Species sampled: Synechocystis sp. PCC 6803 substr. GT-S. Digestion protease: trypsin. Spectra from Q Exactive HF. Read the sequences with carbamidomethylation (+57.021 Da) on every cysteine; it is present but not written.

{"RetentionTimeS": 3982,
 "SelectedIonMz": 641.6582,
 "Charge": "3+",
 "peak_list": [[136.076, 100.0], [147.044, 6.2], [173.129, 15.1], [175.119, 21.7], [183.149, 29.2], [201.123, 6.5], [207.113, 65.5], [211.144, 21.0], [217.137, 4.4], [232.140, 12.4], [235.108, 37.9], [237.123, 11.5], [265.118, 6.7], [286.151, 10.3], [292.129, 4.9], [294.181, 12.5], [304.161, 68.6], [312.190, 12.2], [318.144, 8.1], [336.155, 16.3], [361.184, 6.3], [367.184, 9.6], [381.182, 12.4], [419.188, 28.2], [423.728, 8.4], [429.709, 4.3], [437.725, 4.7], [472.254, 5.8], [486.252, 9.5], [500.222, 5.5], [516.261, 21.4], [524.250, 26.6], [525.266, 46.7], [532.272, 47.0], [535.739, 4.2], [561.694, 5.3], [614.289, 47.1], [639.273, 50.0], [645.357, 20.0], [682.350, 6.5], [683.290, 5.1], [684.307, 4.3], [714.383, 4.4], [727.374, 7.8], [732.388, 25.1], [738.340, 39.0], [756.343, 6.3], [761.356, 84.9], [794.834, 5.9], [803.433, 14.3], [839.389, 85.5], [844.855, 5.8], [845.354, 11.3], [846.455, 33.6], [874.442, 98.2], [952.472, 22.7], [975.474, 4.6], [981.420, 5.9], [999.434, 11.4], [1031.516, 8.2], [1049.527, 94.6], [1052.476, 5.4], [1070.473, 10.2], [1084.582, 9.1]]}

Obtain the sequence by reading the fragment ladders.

Precursor at m/z 641.6582 and 3+, hence neutral mass 1921.953 Da.

y ions in order from the C-terminus, measured from water plus a proton (19.018):
y1 175.119: +156.101 = R
y2 232.140: +57.021 = G
y3 361.184: +129.044 = E
y4 524.250: +163.066 = Y
y5 639.273: +115.023 = D
y6 738.340: +99.067 = V
y7 839.389: +101.049 = T
y8 952.472: +113.083 = L/I
y9 1049.527: +97.055 = P
What remains between the final y ion and the whole peptide (MH+)? 873.43 = an open gap

b ladder, read from the N-terminal end, beginning with a proton (1.007):
b ion 614.289: +613.282 = an open gap
b ion 761.356: +147.067 = F
b ion 874.442: +113.086 = L/I
b ion 1084.582: +210.140 = possibly L/I + P (order not shown)

That gives (613.282 Da)FLPLTVDYEGR; these steps do not settle the rest. L = Leu or Ile.

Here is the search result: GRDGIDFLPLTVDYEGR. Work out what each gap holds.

613.282: GRDGID, 613.282 by calculation
The whole peptide comes to 1921.953 Da, against 1921.953 measured.

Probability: 99%
Matched peaks: 136.076 = Imm-Y, 874.442 = b8, 1049.527 = y9, 839.389 = y7, 761.356 = b7, 639.273 = y5, 614.289 = b6, 532.272 = y14^3+, 525.266 = y9^2+, 738.340 = y6, 183.149 = int. LP-28, 524.250 = y4, 952.472 = y8, 175.119 = y1, 516.261 = y9-18^2+, 211.144 = int. LP, 173.129 = int. TV-28, 294.181 = int. PLT-18, 232.140 = y2, 381.182 = b7^2+, 312.190 = int. PLT, 486.252 = b9^2+, 1084.582 = b10, 1031.516 = y9-18, 201.123 = int. TV, 361.184 = y3, 437.725 = b8^2+